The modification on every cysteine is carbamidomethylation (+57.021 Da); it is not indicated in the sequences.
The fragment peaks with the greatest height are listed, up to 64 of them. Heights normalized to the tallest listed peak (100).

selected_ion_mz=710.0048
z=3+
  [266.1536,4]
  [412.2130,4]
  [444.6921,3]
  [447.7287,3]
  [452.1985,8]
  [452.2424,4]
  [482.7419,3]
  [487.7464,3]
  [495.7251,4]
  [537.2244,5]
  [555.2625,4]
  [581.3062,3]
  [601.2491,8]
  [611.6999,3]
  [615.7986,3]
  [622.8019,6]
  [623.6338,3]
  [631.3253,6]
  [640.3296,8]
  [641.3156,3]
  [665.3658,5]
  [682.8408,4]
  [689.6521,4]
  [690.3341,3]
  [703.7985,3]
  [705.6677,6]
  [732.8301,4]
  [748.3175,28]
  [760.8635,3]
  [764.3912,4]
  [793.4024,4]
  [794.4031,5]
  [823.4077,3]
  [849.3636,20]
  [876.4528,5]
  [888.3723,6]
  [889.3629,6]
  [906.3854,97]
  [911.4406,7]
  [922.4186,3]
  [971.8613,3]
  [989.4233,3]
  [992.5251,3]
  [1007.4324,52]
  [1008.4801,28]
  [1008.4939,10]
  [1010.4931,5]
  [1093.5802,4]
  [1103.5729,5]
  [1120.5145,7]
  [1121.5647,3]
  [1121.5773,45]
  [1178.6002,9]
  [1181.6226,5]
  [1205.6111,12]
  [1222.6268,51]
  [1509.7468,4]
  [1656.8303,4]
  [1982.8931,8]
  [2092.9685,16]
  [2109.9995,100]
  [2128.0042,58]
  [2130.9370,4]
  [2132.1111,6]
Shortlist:
#1 GWHAVIETNLTGTFYMCK, 99%
Modified residues: only the fixed ones | Calculated mass: 2126.9918 Da | Error: +0.4 ppm | Backbone bonds with an ion: 10 of 17 | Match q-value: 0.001 | Source protein: Peroxisomal trans-2-enoyl-CoA reductase (Pecr, Q99MZ7) | Organism: Mus musculus | Order not shown by the fragments: G1-I6, Y15-M16, C17-K18
Annotated peaks: 444.69 -> y7-H2O^2, 447.73 -> b8^2, 601.25 -> y4, 631.33 -> b12-H2O^2, 640.33 -> b12^2, 732.83 -> y12^2, 748.32 -> y5, 764.39 -> b14^2, 793.40 -> b7, 849.36 -> y6, 888.37 -> y7-H2O, 889.36 -> y7-NH3, 906.39 -> y7, 911.44 -> b16^2, 989.42 -> y8-H2O, 1007.43 -> y8, 1008.49 -> b9, 1093.58 -> a10, 1103.57 -> b10-H2O, 1120.51 -> y9, 1121.58 -> b10, 1205.61 -> b11-NH3, 1222.63 -> b11, 1509.75 -> b14-H2O, 2128.00 -> p

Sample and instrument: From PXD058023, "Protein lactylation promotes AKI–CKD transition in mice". This sample is of Mus musculus origin. Peptides were generated by digestion with trypsin. MS used: timsTOF Pro. Note that fragments of known charge are reported as if singly charged.